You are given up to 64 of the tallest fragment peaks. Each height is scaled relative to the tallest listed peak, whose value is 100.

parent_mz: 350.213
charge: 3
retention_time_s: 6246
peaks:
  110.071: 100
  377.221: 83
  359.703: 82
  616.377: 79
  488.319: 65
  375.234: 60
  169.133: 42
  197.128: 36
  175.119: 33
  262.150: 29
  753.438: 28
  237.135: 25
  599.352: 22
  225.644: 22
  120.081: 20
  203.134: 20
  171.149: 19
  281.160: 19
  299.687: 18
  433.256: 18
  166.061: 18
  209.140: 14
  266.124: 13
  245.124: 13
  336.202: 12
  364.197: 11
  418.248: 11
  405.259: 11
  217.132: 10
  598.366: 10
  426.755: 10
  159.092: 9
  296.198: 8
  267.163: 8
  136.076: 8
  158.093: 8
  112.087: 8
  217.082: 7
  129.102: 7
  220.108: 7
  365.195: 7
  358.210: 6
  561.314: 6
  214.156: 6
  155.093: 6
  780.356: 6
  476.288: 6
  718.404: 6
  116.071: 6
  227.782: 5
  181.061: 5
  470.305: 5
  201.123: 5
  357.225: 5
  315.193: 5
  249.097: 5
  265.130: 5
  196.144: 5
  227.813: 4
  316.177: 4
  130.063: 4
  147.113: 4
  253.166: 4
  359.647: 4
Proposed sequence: PVVHQLLSR
Confidence in the match: 99%
Modifications: none | Matched intensity: 71% | Protein match: Glycylpeptide N-tetradecanoyltransferase 1 (Nmt1, O70310) | Protein's organism: Mus musculus | Observed mass: 1047.617 Da | Specificity: one end was not made by the enzyme | Order not shown by the fragments: none
Identified fragments: imm. H (110.071) | imm. R-NH3 (112.087) | y1-NH3 (158.093) | a2 (169.133) | y1 (175.119) | b2 (197.128) | internal-LS (201.123) | internal-VH-CO (209.140) | b4^2 (217.132) | internal-VH (237.135) | y2-NH3 (245.124) | y2 (262.150) | internal-HQ (266.124) | b5^2 (281.160) | b3 (296.198) | y5-H2O^2 (299.687) | internal-VVH (336.202) | y3-H2O (357.225) | y3-NH3 (358.210) | internal-VHQ (365.195) | y3 (375.234) | y6^2 (377.221) | a4 (405.259) | y7^2 (426.755) | b4 (433.256) | y4-H2O (470.305) | y8^2 (476.288) | y4 (488.319) | b5 (561.314) | y5-H2O (598.366) | y5-NH3 (599.352) | y5 (616.377) | y6 (753.438)

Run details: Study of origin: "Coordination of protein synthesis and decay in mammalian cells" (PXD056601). Sample from Mus musculus. enzyme=trypsin. The spectra come from Orbitrap Exploris 480, and fragmentation was by HCD.